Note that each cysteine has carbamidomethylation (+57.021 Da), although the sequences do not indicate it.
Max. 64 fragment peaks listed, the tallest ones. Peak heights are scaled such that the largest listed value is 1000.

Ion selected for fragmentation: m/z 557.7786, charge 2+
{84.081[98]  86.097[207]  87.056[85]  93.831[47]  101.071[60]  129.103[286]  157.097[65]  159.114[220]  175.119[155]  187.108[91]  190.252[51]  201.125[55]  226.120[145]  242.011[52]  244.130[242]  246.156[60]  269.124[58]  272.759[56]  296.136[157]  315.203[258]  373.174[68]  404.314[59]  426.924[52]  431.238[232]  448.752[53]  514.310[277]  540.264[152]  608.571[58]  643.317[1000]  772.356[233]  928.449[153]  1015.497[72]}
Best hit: VSGVEPDGQAR
Posterior probability: 99%
Could also be: none found
Mods: none | Elemental formula: C45H75N15O18 | Share of listed intensity explained: 62% | Bond coverage: 7 of 10 | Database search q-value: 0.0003 | Order not fixed by the main ion series: V1-S2, P6-D7, G8-Q9
Peak assignments:
  101.071 imm Q
  129.103 int(GV-28)
  157.097 int(GV)
  159.114 a2
  175.119 y1
  187.108 b2
  226.120 b3-18
  244.130 b3
  246.156 y2
  373.174 int(SGVE)
  431.238 y4
  643.317 y6
  772.356 y7
  928.449 y9

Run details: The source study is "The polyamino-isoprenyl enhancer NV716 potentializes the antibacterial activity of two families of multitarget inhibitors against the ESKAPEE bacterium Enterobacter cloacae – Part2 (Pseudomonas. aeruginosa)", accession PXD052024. The analysed material came from Pseudomonas aeruginosa BWHPSA046. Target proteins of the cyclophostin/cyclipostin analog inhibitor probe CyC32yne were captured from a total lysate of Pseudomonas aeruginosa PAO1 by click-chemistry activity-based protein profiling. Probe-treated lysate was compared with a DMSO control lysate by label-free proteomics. Sample details: strain: PAO1; material: total cell lysate; extract: streptavidin enrichment of desthiobiotin-clicked proteins. The enzyme used for digestion was trypsin. Acquired on Q Exactive Plus. Peaks come from MaxQuant's processed lists, in which most multiply charged fragments are given as 1+.